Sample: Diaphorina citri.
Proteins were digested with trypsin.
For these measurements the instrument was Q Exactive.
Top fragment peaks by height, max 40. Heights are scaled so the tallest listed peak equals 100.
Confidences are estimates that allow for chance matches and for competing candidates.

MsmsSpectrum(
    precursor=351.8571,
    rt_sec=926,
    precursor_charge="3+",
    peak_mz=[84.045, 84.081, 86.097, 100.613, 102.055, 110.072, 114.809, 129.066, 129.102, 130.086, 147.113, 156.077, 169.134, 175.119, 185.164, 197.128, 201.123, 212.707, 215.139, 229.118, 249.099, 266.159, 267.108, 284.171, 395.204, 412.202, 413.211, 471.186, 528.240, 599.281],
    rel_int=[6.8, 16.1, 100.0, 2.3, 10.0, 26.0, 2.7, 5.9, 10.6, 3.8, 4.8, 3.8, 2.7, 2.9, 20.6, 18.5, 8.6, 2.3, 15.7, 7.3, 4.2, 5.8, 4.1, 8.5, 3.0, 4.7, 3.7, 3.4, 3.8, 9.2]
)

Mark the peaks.
y1 = 147.113; y2 = 284.171; y3 = 413.211; y4 = 528.240; y5 = 599.281; y1-H2O = 129.102; y1-NH3 = 130.086; y2-H2O = 266.159; y3-H2O = 395.204; y7-H2O++ = 412.202; a2 = 185.164; internal-VE-CO = 201.123; internal-VE = 229.118; internal-EH-H2O = 249.099; internal-EH = 267.108; Imm-E-H2O = 84.045; Imm-K-NH3 = 84.081; Imm-L/I = 86.097; Imm-E = 102.055; Imm-H = 110.072

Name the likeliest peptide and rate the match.
LVEIADEHK
Estimated probability: 99%

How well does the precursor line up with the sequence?
theoretical_mz=351.8574; error=-0.7 ppm.